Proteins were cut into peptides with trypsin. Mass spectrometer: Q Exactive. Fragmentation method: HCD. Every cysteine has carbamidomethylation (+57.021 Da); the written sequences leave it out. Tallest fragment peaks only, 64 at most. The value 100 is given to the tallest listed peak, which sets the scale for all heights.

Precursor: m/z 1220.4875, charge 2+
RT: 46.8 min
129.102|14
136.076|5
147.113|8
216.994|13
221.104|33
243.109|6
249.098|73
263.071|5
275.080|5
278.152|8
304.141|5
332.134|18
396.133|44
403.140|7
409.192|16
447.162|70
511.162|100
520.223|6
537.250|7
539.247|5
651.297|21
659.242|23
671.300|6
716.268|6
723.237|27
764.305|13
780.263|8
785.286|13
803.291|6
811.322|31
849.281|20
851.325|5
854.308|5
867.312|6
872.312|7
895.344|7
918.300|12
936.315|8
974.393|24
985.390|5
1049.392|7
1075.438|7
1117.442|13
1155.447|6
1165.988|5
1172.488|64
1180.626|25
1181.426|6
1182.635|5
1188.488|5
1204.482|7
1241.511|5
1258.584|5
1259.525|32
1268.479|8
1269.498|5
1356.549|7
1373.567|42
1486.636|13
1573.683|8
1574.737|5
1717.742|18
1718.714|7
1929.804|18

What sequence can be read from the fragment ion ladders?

At charge 2+, a precursor m/z of 1220.4875 gives a neutral mass of 2438.960 Da.

The y-ion series, read from the C-terminus, with a start of 19.018 (water plus a proton):
y1 147.113: +128.095 = K
y2 278.152: +131.039 = M
y3 409.192: +131.040 = M
y4 537.250: +128.058 = Q
y5 651.297: +114.047 = N
y6 811.322: +160.025 = C(+57.02)
y7 974.393: +163.071 = Y
y8 1075.438: +101.045 = T
y9 1172.488: +97.050 = P
y10 1259.525: +87.037 = S
y11 1373.567: +114.042 = N
y12 1486.636: +113.069 = L/I
y13 1573.683: +87.047 = S
y15 1717.742: +144.059 = maybe G + S; order not shown
y17 1929.804: +212.062 = maybe D + P; order not shown
MH+ exceeds the last y ion by 510.16, corresponding to an unresolved gap

b series, read from the N-terminus, starting from a proton (1.007):
b2 249.098: +248.091 = maybe M(+15.99) + T; order not shown
b3 396.133: +147.035 = M(+15.99)
b4 511.162: +115.029 = D
b6 723.237: +212.075 = maybe D + P; order not shown
b7 780.263: +57.026 = G
b ion 1268.479: +488.216 = an unresolved gap

Across the two ladders, b 780.263 to the complement of y 1573.683: 87.03 = S

The steps fix <248.091>M[Oxidation]D<212.075>GSSLNSPTYCNQMMK, where a mass stands for residues that they leave open. Leu and Ile weigh the same, so both are written L.

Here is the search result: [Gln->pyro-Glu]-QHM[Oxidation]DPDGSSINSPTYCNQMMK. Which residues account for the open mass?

The gap of 248.091 is [Gln->pyro-Glu]-QH, calculated 248.091.
The gap of 212.075 is PD, calculated 212.080.
Total: 2438.960 Da calculated, 2438.960 Da from the precursor.

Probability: 99%
Ions assigned: b4 = 511.162, b2 = 249.098, b4-CH4SO = 447.162, y9 = 1172.488, b3 = 396.133, y11 = 1373.567, a2 = 221.104, y10 = 1259.525, y6 = 811.322, b6 = 723.237, y7 = 974.393, b6-CH4SO = 659.242, y5 = 651.297, b8-H2O = 849.281, y15 = 1717.742, y17 = 1929.804, b3-CH4SO = 332.134, y3 = 409.192, y1-H2O = 129.102, y12 = 1486.636, internal PTYCNQ = 764.305, y2 = 278.152, y13 = 1573.683, b7 = 780.263, b12 = 1268.479, b9-H2O = 936.315, y1 = 147.113, y8 = 1075.438, y4 = 537.250, b12-CH4SO = 1204.482, y11-NH3 = 1356.549, b10-H2O = 1049.392, b16²⁺ = 895.344, internal CNQ = 403.140, y4-NH3 = 520.223, y9-NH3 = 1155.447, b8-CH4SO = 803.291, internal NQ = 243.109, prec-CH4SO²⁺ = 1188.488, internal M[Oxidation]D = 263.071, y10-H2O = 1241.511, internal CN = 275.080, immonium Y = 136.076